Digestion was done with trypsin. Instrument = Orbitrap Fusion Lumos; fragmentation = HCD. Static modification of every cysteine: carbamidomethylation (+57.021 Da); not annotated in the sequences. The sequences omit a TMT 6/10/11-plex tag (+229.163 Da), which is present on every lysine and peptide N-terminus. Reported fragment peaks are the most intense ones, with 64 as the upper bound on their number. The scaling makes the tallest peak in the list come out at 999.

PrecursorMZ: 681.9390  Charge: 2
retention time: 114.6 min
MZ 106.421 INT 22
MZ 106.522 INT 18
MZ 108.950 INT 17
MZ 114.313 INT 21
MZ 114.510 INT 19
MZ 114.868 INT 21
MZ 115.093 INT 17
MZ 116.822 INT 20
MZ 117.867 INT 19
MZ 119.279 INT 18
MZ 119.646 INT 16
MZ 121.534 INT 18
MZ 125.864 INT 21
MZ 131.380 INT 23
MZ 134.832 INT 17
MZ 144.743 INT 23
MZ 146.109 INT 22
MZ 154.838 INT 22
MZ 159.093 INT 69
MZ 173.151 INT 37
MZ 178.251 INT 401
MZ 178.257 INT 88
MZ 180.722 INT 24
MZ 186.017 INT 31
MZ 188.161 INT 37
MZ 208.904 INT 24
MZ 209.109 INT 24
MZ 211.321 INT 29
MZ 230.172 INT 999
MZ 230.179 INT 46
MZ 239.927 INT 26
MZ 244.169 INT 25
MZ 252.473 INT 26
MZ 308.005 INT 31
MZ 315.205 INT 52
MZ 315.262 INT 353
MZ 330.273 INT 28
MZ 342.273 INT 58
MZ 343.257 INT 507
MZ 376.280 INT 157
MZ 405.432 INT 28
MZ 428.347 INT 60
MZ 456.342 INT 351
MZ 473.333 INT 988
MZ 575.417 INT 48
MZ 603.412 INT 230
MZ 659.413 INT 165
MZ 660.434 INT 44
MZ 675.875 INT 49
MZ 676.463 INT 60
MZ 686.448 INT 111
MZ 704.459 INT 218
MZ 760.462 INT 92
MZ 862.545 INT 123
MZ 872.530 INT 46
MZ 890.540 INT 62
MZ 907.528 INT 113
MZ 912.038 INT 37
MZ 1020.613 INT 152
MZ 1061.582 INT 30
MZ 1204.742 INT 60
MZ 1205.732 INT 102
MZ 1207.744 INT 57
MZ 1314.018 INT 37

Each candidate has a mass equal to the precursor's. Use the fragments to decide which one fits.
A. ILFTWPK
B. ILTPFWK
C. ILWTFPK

ILFTWPK (A). Looking at matched b and y ions, we get 11 for A, 5 for B and 7 for C.

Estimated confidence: high, 99%
Peak labels: 230.172 = intact tag, 473.333 = y2+, 343.257 = b1+, 315.262 = a1+, 456.342 = b2+, 603.412 = b3+, 704.459 = b4+, 659.413 = y3+, 376.280 = y1+, 1020.613 = y6+, 862.545 = a5+, 907.528 = y5+, 686.448 = b4-H2O+, 760.462 = y4+, 159.093 = imm. W, 890.540 = b5+, 676.463 = a4+, 428.347 = a2+, 575.417 = a3+, 872.530 = b5-H2O+